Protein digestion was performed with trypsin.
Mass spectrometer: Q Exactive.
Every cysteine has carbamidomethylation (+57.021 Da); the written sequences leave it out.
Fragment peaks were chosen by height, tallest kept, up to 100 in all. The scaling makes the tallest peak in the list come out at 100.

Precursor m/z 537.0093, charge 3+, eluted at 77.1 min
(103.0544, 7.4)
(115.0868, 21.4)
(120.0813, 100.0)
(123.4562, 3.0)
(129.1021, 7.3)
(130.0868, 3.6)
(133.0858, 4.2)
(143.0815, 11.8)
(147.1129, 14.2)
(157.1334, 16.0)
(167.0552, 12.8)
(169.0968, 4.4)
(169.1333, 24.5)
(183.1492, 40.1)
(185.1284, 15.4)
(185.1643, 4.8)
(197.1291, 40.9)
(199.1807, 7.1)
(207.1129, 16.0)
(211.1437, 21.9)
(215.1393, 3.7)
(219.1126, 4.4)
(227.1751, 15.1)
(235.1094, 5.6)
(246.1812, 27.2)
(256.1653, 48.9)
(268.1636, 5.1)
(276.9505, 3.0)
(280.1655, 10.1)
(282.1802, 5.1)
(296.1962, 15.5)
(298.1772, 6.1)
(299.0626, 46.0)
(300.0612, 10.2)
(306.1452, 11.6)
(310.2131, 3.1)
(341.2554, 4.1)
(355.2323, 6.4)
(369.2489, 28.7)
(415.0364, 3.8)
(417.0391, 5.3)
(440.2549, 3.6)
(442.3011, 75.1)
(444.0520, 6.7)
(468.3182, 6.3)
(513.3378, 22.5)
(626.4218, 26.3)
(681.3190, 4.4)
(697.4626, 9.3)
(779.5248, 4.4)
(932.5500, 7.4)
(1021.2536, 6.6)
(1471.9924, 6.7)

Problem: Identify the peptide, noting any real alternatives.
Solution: {"AAIIVPISFALAPVVK": "99%"}

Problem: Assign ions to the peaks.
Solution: {"imm. F": 120.0813, "y4": 442.3011, "b3": 256.1653, "int. VP": 197.1291, "int. PI-CO": 183.1492, "b4": 369.2489, "y2": 246.1812, "y6": 626.4218, "int. VP-CO": 169.1333, "y5": 513.3378, "int. PI": 211.1437, "a2": 115.0868, "int. SF-CO": 207.1129, "int. AI-CO": 157.1334, "int. PVV": 296.1962, "int. AI": 185.1284, "int. II": 227.1751, "y1": 147.1129, "b2": 143.0815, "int. SFA": 306.1452, "int. PIS-H2O": 280.1655, "y7": 697.4626, "y1-H2O": 129.1021, "int. II-CO": 199.1807, "b5": 468.3182, "int. PIS": 298.1772, "int. SF": 235.1094, "int. APV": 268.1636, "int. LAP": 282.1802, "int. AP": 169.0968, "int. FA": 219.1126, "a4": 341.2554, "y1-NH3": 130.0868, "int. IVP": 310.2131}

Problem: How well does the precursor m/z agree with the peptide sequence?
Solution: The computed m/z is 537.0078; the error is therefore +2.9 ppm.

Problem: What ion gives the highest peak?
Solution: Peak at m/z 120.0813, assigned imm. F: the immonium ion of phenylalanine.

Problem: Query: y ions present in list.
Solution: y1, y2, y4, y5, y6 and y7.

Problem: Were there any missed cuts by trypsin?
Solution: Zero missed sites.